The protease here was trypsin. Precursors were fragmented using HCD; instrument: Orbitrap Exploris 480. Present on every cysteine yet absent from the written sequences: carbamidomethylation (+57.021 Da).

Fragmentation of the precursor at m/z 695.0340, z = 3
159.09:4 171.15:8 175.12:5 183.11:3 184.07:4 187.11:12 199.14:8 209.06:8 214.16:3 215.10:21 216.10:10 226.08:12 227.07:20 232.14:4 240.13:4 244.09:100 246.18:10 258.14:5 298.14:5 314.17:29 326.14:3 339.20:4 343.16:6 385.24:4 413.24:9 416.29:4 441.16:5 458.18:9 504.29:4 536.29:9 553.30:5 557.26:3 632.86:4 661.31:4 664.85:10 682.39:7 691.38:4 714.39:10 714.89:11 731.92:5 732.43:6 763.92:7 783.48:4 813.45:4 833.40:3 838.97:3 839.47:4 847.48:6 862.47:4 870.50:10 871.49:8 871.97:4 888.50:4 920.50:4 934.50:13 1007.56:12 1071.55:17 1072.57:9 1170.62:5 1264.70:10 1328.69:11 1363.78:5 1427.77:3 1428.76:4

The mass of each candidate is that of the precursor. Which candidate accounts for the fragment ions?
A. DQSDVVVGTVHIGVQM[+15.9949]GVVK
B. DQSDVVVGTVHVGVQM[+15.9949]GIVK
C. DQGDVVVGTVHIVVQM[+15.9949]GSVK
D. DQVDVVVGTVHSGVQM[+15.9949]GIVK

D fits best.

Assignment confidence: almost certain, 99%
Ions assigned:
171.15 → int VV-CO
187.11 → int VD-CO
199.14 → int VV
215.10 → int VD
216.10 → a(2)
226.08 → b(2)-H2O
227.07 → b(2)-NH3
240.13 → int VGT-H2O
244.09 → b(2)
246.18 → y(2)
258.14 → int VGT
314.17 → int VDV
326.14 → b(3)-NH3
343.16 → b(3)
413.24 → int VDVV
416.29 → y(4)
441.16 → b(4)-NH3
458.18 → b(4)
504.29 → y(10)-CH4SO^2+
536.29 → y(10)^2+
557.26 → b(5)
632.86 → y(13)-CH4SO^2+
664.85 → y(13)^2+
682.39 → y(14)-CH4SO^2+
691.38 → y(6)
714.39 → y(14)^2+
714.89 → y(14)^2+ M+1
731.92 → y(15)-CH4SO^2+
732.43 → y(15)-CH4SO^2+ M+1
763.92 → y(15)^2+
813.45 → y(16)^2+
847.48 → y(8)
862.47 → y(17)-NH3^2+
870.50 → y(9)-CH4SO
888.50 → y(18)-CH4SO^2+
920.50 → y(18)^2+
934.50 → y(9)
1007.56 → y(10)-CH4SO
1071.55 → y(10)
1170.62 → y(11)
1264.70 → y(13)-CH4SO
1328.69 → y(13)
1363.78 → y(14)-CH4SO
1427.77 → y(14)
1428.76 → y(14) M+1